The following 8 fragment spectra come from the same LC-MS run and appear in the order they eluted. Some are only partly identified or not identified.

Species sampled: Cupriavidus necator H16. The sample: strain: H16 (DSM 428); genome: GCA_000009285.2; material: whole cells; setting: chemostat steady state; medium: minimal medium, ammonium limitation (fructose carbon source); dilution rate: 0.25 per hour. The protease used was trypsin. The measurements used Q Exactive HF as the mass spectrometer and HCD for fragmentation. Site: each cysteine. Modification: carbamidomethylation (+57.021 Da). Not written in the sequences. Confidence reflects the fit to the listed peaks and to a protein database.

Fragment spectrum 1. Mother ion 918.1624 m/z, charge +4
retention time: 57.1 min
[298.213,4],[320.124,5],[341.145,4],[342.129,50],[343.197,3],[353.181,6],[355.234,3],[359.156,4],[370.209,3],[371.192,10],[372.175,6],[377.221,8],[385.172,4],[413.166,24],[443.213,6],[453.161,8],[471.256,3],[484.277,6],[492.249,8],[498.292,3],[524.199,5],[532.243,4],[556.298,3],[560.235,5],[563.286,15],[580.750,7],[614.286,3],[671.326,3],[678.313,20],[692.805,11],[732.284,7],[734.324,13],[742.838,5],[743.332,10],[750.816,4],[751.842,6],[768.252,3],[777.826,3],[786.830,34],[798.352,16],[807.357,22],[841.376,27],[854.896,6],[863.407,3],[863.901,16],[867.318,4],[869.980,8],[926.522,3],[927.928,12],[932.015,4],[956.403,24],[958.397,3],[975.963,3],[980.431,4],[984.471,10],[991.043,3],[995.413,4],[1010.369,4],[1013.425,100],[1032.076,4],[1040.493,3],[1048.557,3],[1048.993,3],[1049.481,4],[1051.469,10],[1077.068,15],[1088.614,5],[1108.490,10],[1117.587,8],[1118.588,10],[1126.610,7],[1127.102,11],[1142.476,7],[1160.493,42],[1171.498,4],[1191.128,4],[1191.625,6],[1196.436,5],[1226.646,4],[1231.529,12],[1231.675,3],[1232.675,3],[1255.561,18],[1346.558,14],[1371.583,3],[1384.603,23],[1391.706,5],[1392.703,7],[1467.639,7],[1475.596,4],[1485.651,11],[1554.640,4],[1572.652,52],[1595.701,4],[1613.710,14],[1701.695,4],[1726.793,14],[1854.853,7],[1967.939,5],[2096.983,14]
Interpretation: IEEALDGHDAGFETQLQLEPEDAFGDYDADMVK with an M+1 precursor
Probability correct: 99%
Elemental formula: C159H234N38O60S; Bond coverage: 26 of 32; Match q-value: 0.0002
Annotation: 377.221 [y3] | 492.249 [y4] | 563.286 [y5] | 678.313 [y6] | 841.376 [y7] | 956.403 [y8] | 1013.425 [y9] | 1160.493 [y10] | 580.750 [y10 2+] | 1231.529 [y11] | 1346.558 [y12] | 1475.596 [y13] | 1572.652 [y14] | 786.830 [y14 2+] | 1701.695 [y15] | 372.175 [b3] | 443.213 [b4] | 556.298 [b5] | 671.326 [b6] | 980.431 [b9] | 1051.469 [b10] | 1108.490 [b11] | 1255.561 [b12] | 1384.603 [b13] | 692.805 [b13 2+] | 1485.651 [b14] | 743.332 [b14 2+] | 1613.710 [b15] | 807.357 [b15 2+] | 1726.793 [b16] | 863.901 [b16 2+] | 1854.853 [b17] | 927.928 [b17 2+] | 1967.939 [b18] | 984.471 [b18 2+] | 2096.983 [b19] | 1048.993 [b19 2+] | 995.413 [y9-H2O] | 1142.476 [y10-H2O] | 1554.640 [y14-H2O] | 777.826 [y14-H2O 2+] | 1467.639 [b14-H2O] | 734.324 [b14-H2O 2+] | 1595.701 [b15-H2O] | 798.352 [b15-H2O 2+] | 854.896 [b16-H2O 2+] | 975.963 [b18-NH3 2+] | 320.124 [internal FGD] | 341.145 [internal ETQ-H2O] | 342.129 [internal PED] | 343.197 [internal TQL] | 353.181 [internal QLE-H2O] | 355.234 [internal LQL] | 359.156 [internal ETQ] | 370.209 [internal QLQ] | 371.192 [internal QLE] | 413.166 [internal PEDA] | 471.256 [internal TQLQ] | 484.277 [internal LQLE] | 560.235 [internal PEDAF]

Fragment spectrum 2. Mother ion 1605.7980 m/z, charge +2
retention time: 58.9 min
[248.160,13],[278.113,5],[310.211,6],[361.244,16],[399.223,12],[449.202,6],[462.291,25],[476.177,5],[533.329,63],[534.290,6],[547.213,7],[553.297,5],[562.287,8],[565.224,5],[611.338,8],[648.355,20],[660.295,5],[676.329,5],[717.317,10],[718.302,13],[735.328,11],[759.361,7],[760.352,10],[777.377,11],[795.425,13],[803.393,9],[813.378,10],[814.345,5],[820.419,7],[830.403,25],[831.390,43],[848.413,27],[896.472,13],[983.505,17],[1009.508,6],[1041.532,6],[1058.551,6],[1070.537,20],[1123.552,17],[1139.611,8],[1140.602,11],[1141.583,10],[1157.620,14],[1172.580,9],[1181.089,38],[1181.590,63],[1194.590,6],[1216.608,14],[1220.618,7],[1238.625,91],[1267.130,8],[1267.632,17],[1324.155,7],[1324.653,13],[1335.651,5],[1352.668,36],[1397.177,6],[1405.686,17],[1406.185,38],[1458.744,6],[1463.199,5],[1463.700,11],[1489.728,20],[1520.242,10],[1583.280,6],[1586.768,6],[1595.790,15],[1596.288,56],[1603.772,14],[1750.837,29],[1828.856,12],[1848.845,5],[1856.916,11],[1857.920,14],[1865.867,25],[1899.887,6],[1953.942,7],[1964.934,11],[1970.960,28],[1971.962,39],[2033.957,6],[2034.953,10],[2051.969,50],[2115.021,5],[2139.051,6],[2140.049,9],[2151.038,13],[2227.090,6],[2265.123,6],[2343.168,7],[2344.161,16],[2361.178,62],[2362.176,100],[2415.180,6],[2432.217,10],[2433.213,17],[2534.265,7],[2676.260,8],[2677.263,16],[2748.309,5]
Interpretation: GILDYNTAPLVSVDFNHNPASSTFDATLTK with an M+2 precursor
Probability correct: 99%
Elemental formula: C143H218N36O48; Bond coverage: 25 of 29; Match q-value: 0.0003
Annotation: 248.160 [y2] | 361.244 [y3] | 462.291 [y4] | 533.329 [y5] | 648.355 [y6] | 795.425 [y7] | 896.472 [y8] | 983.505 [y9] | 1070.537 [y10] | 1141.583 [y11] | 1238.625 [y12] | 1352.668 [y13] | 1489.728 [y14] | 1603.772 [y15] | 1750.837 [y16] | 1865.867 [y17] | 1964.934 [y18] | 2051.969 [y19] | 2151.038 [y20] | 2361.178 [y22] | 1181.089 [y22 2+] | 2432.217 [y23] | 1216.608 [y23 2+] | 1267.130 [y24 2+] | 1324.155 [y25 2+] | 1405.686 [y26 2+] | 1463.199 [y27 2+] | 399.223 [b4] | 562.287 [b5] | 676.329 [b6] | 777.377 [b7] | 848.413 [b8] | 1058.551 [b10] | 1157.620 [b11] | 1458.744 [b14] | 1856.916 [b17] | 1970.960 [b18] | 2139.051 [b20] | 2676.260 [b25] | 1220.618 [y12-H2O] | 1335.651 [y13-NH3] | 1848.845 [y17-NH3] | 2033.957 [y19-H2O] | 2034.953 [y19-NH3] | 2343.168 [y22-H2O] | 2344.161 [y22-NH3] | 1172.580 [y22-NH3 2+] | 2415.180 [y23-NH3] | 1397.177 [y26-NH3 2+] | 759.361 [b7-H2O] | 760.352 [b7-NH3] | 830.403 [b8-H2O] | 831.390 [b8-NH3] | 1041.532 [b10-NH3] | 1139.611 [b11-H2O] | 1140.602 [b11-NH3] | 1953.942 [b18-NH3] | 534.290 [a5] | 820.419 [a8] | 1595.790 [prec-H2O 2+] | 1596.288 [prec-NH3 2+] | 278.113 [internal YN] | 310.211 [internal PLV] | 449.202 [internal SVDF] | 611.338 [internal PLVSVD] | 1181.590 [y22 2+ 13C] | 1267.632 [y24 2+ 13C] | 1324.653 [y25 2+ 13C] | 1406.185 [y26 2+ 13C] | 1463.700 [y27 2+ 13C] | 1857.920 [b17 13C] | 1971.962 [b18 13C] | 2140.049 [b20 13C] | 2362.176 [y22 13C] | 2433.213 [y23 13C] | 2677.263 [b25 13C]

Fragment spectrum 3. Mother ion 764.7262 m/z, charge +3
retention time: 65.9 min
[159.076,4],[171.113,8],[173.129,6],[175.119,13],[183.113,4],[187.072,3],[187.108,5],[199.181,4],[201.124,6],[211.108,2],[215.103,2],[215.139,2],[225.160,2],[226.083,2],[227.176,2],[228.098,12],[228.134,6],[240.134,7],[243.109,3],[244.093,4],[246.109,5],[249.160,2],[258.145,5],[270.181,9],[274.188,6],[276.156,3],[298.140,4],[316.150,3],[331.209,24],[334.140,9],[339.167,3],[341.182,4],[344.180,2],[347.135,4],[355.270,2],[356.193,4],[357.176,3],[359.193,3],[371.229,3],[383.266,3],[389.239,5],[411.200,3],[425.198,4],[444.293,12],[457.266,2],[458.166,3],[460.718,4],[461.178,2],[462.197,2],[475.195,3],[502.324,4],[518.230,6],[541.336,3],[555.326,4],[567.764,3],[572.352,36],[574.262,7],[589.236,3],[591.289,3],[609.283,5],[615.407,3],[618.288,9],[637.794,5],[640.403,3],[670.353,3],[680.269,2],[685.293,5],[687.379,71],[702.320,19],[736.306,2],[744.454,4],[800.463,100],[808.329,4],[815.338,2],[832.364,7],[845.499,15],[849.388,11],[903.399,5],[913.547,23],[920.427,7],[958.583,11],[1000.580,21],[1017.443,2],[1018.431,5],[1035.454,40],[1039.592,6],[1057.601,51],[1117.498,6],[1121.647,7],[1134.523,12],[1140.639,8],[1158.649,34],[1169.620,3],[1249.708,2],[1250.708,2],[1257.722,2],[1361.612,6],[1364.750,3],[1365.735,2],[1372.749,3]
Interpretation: LNQW(+31.99)QFADVTGSLIDQLGVR
Probability correct: 90%
Elemental formula: C101H158N28O33; Bond coverage: 18 of 19; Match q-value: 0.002
Annotation: 175.119 [y1] | 274.188 [y2] | 331.209 [y3] | 444.293 [y4] | 572.352 [y5] | 687.379 [y6] | 800.463 [y7] | 913.547 [y8] | 1000.580 [y9] | 1057.601 [y10] | 1158.649 [y11] | 1257.722 [y12] | 1372.749 [y13] | 228.134 [b2] | 356.193 [b3] | 574.262 [b4] | 702.320 [b5] | 849.388 [b6] | 920.427 [b7] | 1035.454 [b8] | 1134.523 [b9] | 555.326 [y5-NH3] | 670.353 [y6-NH3] | 1039.592 [y10-H2O] | 1140.639 [y11-H2O] | 211.108 [b2-NH3] | 339.167 [b3-NH3] | 685.293 [b5-NH3] | 832.364 [b6-NH3] | 903.399 [b7-NH3] | 1017.443 [b8-H2O] | 1018.431 [b8-NH3] | 1117.498 [b9-NH3] | 1361.612 [b12-H2O] | 159.076 [internal TG] | 171.113 [internal LG] | 173.129 [internal VT-CO] | 183.113 [internal VT-H2O] | 187.072 [internal AD] | 187.108 [internal DV-CO] | 199.181 [internal LI-CO] | 201.124 [internal VT] | 215.103 [internal DV] | 227.176 [internal LI] | 228.098 [internal TGS-H2O] | 240.134 [internal VTG-H2O] | 243.109 [internal NQ] | 244.093 [internal DQ] | 246.109 [internal TGS] | 258.145 [internal VTG] | 270.181 [internal LGV] | 298.140 [internal DVT-H2O] | 316.150 [internal DVT] | 334.140 [internal FAD] | 347.135 [internal QW(+31.99)] | 357.176 [internal IDQ] | 359.193 [internal TGSL] | 371.229 [internal GSLI] | 461.178 [internal NQW(+31.99)] | 462.197 [internal QFAD] | 475.195 [internal QW(+31.99)Q] | 589.236 [internal NQW(+31.99)Q]

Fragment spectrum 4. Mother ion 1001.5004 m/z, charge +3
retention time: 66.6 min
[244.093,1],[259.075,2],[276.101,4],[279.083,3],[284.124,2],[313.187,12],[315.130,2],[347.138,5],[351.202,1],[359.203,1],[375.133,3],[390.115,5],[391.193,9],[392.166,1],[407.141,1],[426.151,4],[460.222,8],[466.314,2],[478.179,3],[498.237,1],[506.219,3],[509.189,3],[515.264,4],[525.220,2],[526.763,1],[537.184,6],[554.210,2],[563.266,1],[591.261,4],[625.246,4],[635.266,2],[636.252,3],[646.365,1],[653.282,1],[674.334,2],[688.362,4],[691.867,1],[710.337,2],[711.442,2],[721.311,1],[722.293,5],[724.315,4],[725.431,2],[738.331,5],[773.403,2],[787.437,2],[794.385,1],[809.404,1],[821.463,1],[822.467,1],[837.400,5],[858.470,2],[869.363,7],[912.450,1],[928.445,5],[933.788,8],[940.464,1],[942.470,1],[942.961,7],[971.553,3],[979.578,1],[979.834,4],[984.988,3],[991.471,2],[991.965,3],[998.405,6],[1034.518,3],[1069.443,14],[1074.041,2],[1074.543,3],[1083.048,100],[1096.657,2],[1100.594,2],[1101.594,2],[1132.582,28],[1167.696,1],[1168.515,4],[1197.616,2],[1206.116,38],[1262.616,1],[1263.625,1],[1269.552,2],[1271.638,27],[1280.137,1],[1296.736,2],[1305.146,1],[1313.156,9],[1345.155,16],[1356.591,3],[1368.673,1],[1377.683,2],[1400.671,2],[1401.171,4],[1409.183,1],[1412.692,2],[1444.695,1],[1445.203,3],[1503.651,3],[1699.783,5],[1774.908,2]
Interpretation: IAQM(+15.99)MFVPVLRPVFSTVAEFSEDSER with an M+1 precursor
Probability correct: 99%
Elemental formula: C134H209N33O41S2; Bond coverage: 22 of 25; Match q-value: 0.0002
Annotation: 391.193 [y3] | 506.219 [y4] | 635.266 [y5] | 722.293 [y6] | 869.363 [y7] | 998.405 [y8] | 1069.443 [y9] | 1168.515 [y10] | 1269.552 [y11] | 1356.591 [y12] | 1503.651 [y13] | 1699.783 [y15] | 928.445 [y16 2+] | 984.988 [y17 2+] | 1034.518 [y18 2+] | 1083.048 [y19 2+] | 1132.582 [y20 2+] | 1206.116 [y21 2+] | 1271.638 [y22 2+] | 1345.155 [y23 2+] | 1409.183 [y24 2+] | 1444.695 [y25 2+] | 313.187 [b3] | 460.222 [b4] | 591.261 [b5] | 738.331 [b6] | 837.400 [b7] | 1074.041 [y19-H2O 2+] | 1074.543 [y19-NH3 2+] | 1313.156 [y23-CH4SO 2+] | 1400.671 [y24-NH3 2+] | 674.334 [b6-CH4SO] | 721.311 [b6-NH3] | 773.403 [b7-CH4SO] | 691.867 [b12-NH3 2+] | 563.266 [a5] | 710.337 [a6] | 809.404 [a7] | 979.834 [prec-CH4SO 3+] | 276.101 [internal QM(+15.99)] | 279.083 [internal M(+15.99)M] | 347.138 [internal AQM(+15.99)] | 407.141 [internal QM(+15.99)M] | 426.151 [internal M(+15.99)MF] | 466.314 [internal PVLR] | 478.179 [internal AQM(+15.99)M] | 525.220 [internal M(+15.99)MFV] | 554.210 [internal QM(+15.99)MF] | 1401.171 [y24-NH3 2+ 13C] | 1445.203 [y25 2+ 13C]

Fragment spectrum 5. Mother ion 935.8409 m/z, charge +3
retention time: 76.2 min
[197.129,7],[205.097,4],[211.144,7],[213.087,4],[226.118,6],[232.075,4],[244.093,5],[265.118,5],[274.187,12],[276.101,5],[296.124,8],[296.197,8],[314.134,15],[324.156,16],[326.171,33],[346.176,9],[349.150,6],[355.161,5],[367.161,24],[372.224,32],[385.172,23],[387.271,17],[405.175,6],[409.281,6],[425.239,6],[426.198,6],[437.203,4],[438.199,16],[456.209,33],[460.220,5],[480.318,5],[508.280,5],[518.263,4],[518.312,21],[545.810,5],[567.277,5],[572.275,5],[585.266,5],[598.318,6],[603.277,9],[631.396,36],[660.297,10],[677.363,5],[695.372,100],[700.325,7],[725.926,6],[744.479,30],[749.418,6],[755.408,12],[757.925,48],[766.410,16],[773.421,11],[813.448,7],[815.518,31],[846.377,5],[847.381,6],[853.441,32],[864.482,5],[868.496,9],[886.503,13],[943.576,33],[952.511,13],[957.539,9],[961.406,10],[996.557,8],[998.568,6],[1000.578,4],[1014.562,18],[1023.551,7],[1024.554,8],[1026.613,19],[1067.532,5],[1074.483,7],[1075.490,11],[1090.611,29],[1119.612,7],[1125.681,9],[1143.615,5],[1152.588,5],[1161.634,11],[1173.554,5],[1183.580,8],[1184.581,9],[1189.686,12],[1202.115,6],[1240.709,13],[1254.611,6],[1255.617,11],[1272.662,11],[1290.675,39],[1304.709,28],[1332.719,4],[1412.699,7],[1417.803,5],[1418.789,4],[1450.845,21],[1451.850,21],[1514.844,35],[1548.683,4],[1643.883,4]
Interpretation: EYGKPVVIAGFEPLDVM(+15.99)QAILMLVR with an M+1 precursor
Probability correct: 99%
Elemental formula: C129H210N30O35S2; Bond coverage: 17 of 24; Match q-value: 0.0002
Annotation: 274.187 [y2] | 387.271 [y3] | 518.312 [y4] | 631.396 [y5] | 744.479 [y6] | 815.518 [y7] | 943.576 [y8] | 1090.611 [y9] | 545.810 [y9 2+] | 1189.686 [y10] | 1304.709 [y11] | 1417.803 [y12] | 1514.844 [y13] | 757.925 [y13 2+] | 1643.883 [y14] | 773.421 [b7] | 886.503 [b8] | 957.539 [b9] | 1014.562 [b10] | 1161.634 [b11] | 1290.675 [b12] | 1026.613 [y9-CH4SO] | 1125.681 [y10-CH4SO] | 1240.709 [y11-CH4SO] | 1450.845 [y13-CH4SO] | 725.926 [y13-CH4SO 2+] | 749.418 [y13-NH3 2+] | 813.448 [y14-H2O 2+] | 460.220 [b4-H2O] | 755.408 [b7-H2O] | 868.496 [b8-H2O] | 996.557 [b10-H2O] | 1143.615 [b11-H2O] | 1272.662 [b12-H2O] | 265.118 [a2] | 197.129 [internal PV] | 205.097 [internal GF] | 211.144 [internal PL] | 276.101 [internal M(+15.99)Q] | 296.197 [internal PVV] | 326.171 [internal PLD] | 405.175 [internal AGFE] | 409.281 [internal PVVI] | 425.239 [internal PLDV] | 480.318 [internal PVVIA] | 572.275 [internal PLDVM(+15.99)] | 1451.850 [y13-CH4SO 13C]

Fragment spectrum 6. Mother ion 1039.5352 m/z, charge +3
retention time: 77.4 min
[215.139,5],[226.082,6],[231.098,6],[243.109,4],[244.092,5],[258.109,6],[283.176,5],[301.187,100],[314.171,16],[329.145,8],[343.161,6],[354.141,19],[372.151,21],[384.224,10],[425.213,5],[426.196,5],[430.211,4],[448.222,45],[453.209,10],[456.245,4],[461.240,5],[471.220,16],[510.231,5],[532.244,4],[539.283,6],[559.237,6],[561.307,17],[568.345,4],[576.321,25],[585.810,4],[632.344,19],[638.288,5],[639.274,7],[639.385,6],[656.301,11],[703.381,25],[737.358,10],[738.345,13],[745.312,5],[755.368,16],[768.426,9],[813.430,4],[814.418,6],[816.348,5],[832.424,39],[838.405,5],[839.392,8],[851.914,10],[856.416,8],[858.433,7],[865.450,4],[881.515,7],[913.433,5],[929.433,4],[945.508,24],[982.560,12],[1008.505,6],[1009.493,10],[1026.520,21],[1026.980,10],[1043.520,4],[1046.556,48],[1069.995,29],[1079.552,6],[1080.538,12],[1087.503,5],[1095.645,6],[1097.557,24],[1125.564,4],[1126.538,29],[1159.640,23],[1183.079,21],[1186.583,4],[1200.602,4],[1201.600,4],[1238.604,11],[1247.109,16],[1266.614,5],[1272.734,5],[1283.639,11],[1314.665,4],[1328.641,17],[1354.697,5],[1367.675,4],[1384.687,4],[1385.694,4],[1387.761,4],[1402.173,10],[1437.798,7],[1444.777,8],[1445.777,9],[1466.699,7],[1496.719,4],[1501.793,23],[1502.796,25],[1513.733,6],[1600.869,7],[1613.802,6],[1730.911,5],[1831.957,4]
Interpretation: ENQVGQVTGLAWTEVGGDLLTIEAAIM(+15.99)PGK with an M+3 precursor
Probability correct: 99%
Elemental formula: C136H221N35O46S; Bond coverage: 25 of 29; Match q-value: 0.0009
Annotation: 301.187 [y3] | 448.222 [y4] | 561.307 [y5] | 632.344 [y6] | 703.381 [y7] | 832.424 [y8] | 945.508 [y9] | 1046.556 [y10] | 1159.640 [y11] | 1272.734 [y12] | 1387.761 [y13] | 1444.777 [y14] | 1501.793 [y15] | 1600.869 [y16] | 865.450 [y17 2+] | 244.092 [b2] | 372.151 [b3] | 471.220 [b4] | 656.301 [b6] | 755.368 [b7] | 856.416 [b8] | 913.433 [b9] | 1026.520 [b10] | 1097.557 [b11] | 1283.639 [b12] | 1384.687 [b13] | 1513.733 [b14] | 283.176 [y3-H2O] | 384.224 [y4-CH4SO] | 430.211 [y4-H2O] | 568.345 [y6-CH4SO] | 639.385 [y7-CH4SO] | 768.426 [y8-CH4SO] | 814.418 [y8-H2O] | 881.515 [y9-CH4SO] | 982.560 [y10-CH4SO] | 1095.645 [y11-CH4SO] | 1437.798 [y15-CH4SO] | 226.082 [b2-H2O] | 354.141 [b3-H2O] | 453.209 [b4-H2O] | 510.231 [b5-H2O] | 638.288 [b6-H2O] | 639.274 [b6-NH3] | 737.358 [b7-H2O] | 738.345 [b7-NH3] | 838.405 [b8-H2O] | 839.392 [b8-NH3] | 1008.505 [b10-H2O] | 1009.493 [b10-NH3] | 1079.552 [b11-H2O] | 1080.538 [b11-NH3] | 1266.614 [b12-NH3] | 215.139 [internal LT] | 231.098 [internal TE] | 243.109 [internal NQ] | 314.171 [internal IEA] | 329.145 [internal VGGD] | 343.161 [internal EVGG] | 1385.694 [b13 13C] | 1445.777 [y14 13C] | 1502.796 [y15 13C]

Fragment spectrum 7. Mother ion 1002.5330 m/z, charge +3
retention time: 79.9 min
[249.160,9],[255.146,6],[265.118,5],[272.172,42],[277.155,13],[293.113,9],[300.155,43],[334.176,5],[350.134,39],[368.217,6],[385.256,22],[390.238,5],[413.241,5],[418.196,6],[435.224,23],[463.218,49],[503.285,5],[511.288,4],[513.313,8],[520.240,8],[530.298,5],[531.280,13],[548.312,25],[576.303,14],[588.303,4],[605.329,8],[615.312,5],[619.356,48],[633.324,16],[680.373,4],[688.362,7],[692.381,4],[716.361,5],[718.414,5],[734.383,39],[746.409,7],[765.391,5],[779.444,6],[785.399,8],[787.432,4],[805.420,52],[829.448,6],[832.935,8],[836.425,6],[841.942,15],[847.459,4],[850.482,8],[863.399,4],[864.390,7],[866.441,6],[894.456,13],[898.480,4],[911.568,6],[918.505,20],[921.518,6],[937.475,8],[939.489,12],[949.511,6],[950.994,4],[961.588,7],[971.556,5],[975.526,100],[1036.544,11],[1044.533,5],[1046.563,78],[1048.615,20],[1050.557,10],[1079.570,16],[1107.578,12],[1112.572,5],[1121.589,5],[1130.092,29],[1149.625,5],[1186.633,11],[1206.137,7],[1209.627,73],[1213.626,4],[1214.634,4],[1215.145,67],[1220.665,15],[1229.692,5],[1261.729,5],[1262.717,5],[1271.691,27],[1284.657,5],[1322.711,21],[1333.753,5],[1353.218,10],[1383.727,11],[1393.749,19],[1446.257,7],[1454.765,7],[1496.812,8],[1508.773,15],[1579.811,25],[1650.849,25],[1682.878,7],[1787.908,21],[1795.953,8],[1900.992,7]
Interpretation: IGEYLGLTGTVIHAADALYAGLADAYLPR with an M+1 precursor
Probability correct: 99%
Elemental formula: C138H214N34O41; Bond coverage: 23 of 28; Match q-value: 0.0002
Annotation: 272.172 [y2] | 385.256 [y3] | 619.356 [y5] | 734.383 [y6] | 805.420 [y7] | 918.505 [y8] | 975.526 [y9] | 1046.563 [y10] | 1209.627 [y11] | 1322.711 [y12] | 1393.749 [y13] | 1508.773 [y14] | 1579.811 [y15] | 1650.849 [y16] | 1787.908 [y17] | 894.456 [y17 2+] | 1900.992 [y18] | 950.994 [y18 2+] | 1079.570 [y21 2+] | 1130.092 [y22 2+] | 1186.633 [y23 2+] | 1215.145 [y24 2+] | 1271.691 [y25 2+] | 1353.218 [y26 2+] | 1446.257 [y28 2+] | 300.155 [b3] | 463.218 [b4] | 576.303 [b5] | 633.324 [b6] | 746.409 [b7] | 847.459 [b8] | 1496.812 [b15] | 1682.878 [b17] | 841.942 [b17 2+] | 1795.953 [b18] | 898.480 [b18 2+] | 255.146 [y2-NH3] | 1121.589 [y22-NH3 2+] | 1206.137 [y24-H2O 2+] | 615.312 [b6-H2O] | 829.448 [b8-H2O] | 832.935 [b17-H2O 2+] | 435.224 [a4] | 548.312 [a5] | 605.329 [a6] | 718.414 [a7] | 249.160 [internal YL-CO] | 265.118 [internal EY-CO] | 277.155 [internal YL] | 293.113 [internal EY] | 334.176 [internal YLG] | 350.134 [internal GEY]

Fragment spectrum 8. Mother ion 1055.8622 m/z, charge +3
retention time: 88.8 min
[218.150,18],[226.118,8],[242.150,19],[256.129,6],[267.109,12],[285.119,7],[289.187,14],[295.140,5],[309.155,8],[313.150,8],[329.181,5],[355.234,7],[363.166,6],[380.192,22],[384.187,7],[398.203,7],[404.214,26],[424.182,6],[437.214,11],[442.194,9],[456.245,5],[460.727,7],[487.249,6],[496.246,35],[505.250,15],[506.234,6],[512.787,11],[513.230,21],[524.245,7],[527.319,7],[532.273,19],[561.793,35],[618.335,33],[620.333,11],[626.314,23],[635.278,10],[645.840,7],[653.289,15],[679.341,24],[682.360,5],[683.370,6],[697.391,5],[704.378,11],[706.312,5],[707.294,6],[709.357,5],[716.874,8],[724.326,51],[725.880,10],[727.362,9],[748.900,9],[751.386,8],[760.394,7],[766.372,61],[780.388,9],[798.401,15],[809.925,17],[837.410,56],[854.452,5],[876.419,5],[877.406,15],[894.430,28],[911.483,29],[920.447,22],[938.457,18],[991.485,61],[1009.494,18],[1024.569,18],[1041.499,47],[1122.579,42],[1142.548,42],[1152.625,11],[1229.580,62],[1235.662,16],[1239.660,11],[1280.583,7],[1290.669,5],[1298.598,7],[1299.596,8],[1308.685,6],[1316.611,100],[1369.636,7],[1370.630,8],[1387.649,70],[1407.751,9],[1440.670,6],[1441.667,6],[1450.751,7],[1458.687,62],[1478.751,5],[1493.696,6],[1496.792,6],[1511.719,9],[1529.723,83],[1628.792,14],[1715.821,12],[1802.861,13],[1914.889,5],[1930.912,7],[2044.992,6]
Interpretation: (+26.02)-NAPAGSEAITALLQSSVAAASSTFQSFQDAAK
Probability correct: 50%
Annotation: 218.150 [y2] | 289.187 [y3] | 404.214 [y4] | 532.273 [y5] | 679.341 [y6] | 766.372 [y7] | 894.430 [y8] | 1041.499 [y9] | 1142.548 [y10] | 1229.580 [y11] | 1316.611 [y12] | 1387.649 [y13] | 1458.687 [y14] | 1529.723 [y15] | 1628.792 [y16] | 1715.821 [y17] | 1802.861 [y18] | 1930.912 [y19] | 309.155 [b3] | 380.192 [b4] | 437.214 [b5] | 524.245 [b6] | 653.289 [b7] | 724.326 [b8] | 837.410 [b9] | 938.457 [b10] | 1009.494 [b11] | 1122.579 [b12] | 1235.662 [b13] | 1450.751 [b15] | 876.419 [y8-H2O] | 877.406 [y8-NH3] | 1298.598 [y12-H2O] | 1299.596 [y12-NH3] | 1369.636 [y13-H2O] | 1370.630 [y13-NH3] | 1440.670 [y14-H2O] | 1441.667 [y14-NH3] | 1511.719 [y15-H2O] | 363.166 [b4-NH3] | 506.234 [b6-H2O] | 635.278 [b7-H2O] | 706.312 [b8-H2O] | 707.294 [b8-NH3] | 920.447 [b10-H2O] | 991.485 [b11-H2O] | 226.118 [internal PAG] | 242.150 [internal LQ] | 313.150 [internal PAGS] | 329.181 [internal LQS] | 355.234 [internal LLQ] | 442.194 [internal PAGSE] | 513.230 [internal PAGSEA]